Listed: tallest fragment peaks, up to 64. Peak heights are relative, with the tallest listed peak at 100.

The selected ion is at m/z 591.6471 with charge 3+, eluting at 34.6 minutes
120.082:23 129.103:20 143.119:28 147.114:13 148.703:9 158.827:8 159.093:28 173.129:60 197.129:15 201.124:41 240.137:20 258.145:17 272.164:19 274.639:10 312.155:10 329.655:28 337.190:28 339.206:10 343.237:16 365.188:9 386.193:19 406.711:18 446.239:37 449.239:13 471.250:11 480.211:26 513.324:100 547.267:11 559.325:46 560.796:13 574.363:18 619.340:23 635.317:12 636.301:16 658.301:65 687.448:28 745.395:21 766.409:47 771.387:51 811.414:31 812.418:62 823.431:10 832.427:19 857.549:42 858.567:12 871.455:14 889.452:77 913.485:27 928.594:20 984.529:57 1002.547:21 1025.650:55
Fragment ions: 446.239 is y4+, 559.325 is y5+, 745.395 is y6+, 832.427 is y7+, 889.452 is y8+, 1002.547 is y9+, 658.301 is b5+, 329.655 is b5++, 771.387 is b6+, 386.193 is b6++, 471.250 is b8++, 871.455 is y8-H2O+, 984.529 is y9-H2O+, 240.137 is int LGS-H2O, 258.145 is int LGS, 339.206 is int PQL, 159.093 is imm(W)
Sequence: M[Oxidation]REPQLLGSWLEAAR
Posterior probability: 99%
Other contenders: none found
Elemental formula: C77H125N23O23S | Explained intensity: 38% | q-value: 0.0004 | Precursor neutral mass: 1771.919 Da | Residues whose order the peaks leave open: M1-Q5, E12-R15

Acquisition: Proteins were subjected to digestion with trypsin. MS2 spectra: HCD, acquired on Orbitrap Exploris 480.